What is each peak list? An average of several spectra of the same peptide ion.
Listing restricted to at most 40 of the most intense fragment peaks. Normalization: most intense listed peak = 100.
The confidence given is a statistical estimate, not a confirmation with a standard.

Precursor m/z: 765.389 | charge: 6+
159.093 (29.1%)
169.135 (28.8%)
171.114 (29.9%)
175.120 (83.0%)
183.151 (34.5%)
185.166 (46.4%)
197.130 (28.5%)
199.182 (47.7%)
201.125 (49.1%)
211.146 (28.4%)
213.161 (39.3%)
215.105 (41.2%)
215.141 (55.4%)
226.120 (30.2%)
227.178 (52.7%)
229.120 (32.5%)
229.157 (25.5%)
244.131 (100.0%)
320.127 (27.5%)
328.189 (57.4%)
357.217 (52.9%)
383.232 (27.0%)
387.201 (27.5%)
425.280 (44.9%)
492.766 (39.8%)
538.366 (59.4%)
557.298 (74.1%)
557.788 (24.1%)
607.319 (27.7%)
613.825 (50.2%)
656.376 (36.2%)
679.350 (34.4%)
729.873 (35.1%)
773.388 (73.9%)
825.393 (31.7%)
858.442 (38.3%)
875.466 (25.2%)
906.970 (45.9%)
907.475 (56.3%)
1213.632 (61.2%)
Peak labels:
ion	m/z
y1+	175.120
y9++	492.766
y11++	613.825
y12++	679.350
y13++	729.873
y14++	773.388
y16++	858.442
y17++	906.970
b2+	215.105
b3+	328.189
b17-NH3++	907.475
int(STM)	320.127
int(VKE)	357.217
Rank 1: VDLVFAPSVKEIYPNGTETHTYVDVPGLSTMLEGASRPGHFR 90%
Intensity explained: 37%
Backbone bonds with an ion: 10 of 41
From protein: Pantothenate synthetase (panC, P31663)
Species: Escherichia coli
Residues whose order the peaks leave open: V1-D2, V4-V25, G27-L28, L32-E33, G34-F41

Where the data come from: Taxon: Escherichia coli. The technique used to fragment the peptides was HCD.